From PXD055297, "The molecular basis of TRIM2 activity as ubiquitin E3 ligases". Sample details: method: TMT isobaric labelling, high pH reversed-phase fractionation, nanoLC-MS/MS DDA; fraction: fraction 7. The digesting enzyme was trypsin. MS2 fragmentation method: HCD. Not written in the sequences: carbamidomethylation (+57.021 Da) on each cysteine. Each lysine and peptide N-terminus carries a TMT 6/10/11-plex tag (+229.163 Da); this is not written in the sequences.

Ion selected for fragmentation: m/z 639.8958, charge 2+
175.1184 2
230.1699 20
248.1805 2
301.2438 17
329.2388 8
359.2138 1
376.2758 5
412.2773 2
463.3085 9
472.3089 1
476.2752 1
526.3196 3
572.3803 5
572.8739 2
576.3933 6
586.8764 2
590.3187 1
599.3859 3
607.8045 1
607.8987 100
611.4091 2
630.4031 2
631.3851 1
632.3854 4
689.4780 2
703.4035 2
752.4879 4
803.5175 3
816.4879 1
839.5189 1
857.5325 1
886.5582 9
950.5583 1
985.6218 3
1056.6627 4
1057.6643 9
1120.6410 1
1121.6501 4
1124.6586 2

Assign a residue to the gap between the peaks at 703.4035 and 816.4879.
That is a gap of 113.0844, so it matches leucine or isoleucine (L/I) (residue mass 113.0841).

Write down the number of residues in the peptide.
The peptide has 7 residues.

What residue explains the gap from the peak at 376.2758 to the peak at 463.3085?
Taking the difference yields 87.0327, in agreement with serine (S), residue mass 87.0320.

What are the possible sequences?
VM[+15.9949]NLISK (0.99)

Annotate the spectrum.
parent-CH4SO++ 607.8987
cleaved tag 230.1699
a1 301.2438
y2 463.3085
y6-CH4SO 886.5582
b1 329.2388
y3 576.3933
y1 376.2758
b5-CH4SO 752.4879
b3-CH4SO 526.3196
y5 803.5175
y4 689.4780
b4 703.4035
b2-CH4SO 412.2773
parent-NH3++ 631.3851
b6-CH4SO 839.5189
b3 590.3187
b5 816.4879
b2 476.2752
y6 950.5583

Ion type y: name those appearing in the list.
y1, y2, y3, y4, y5 and y6.

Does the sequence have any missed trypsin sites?
No, none.

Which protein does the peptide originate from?
Putative protein FAM10A5 (ST13P5, Q8NFI4, Homo sapiens), residues 354 to 360 (shared; other genes: 2).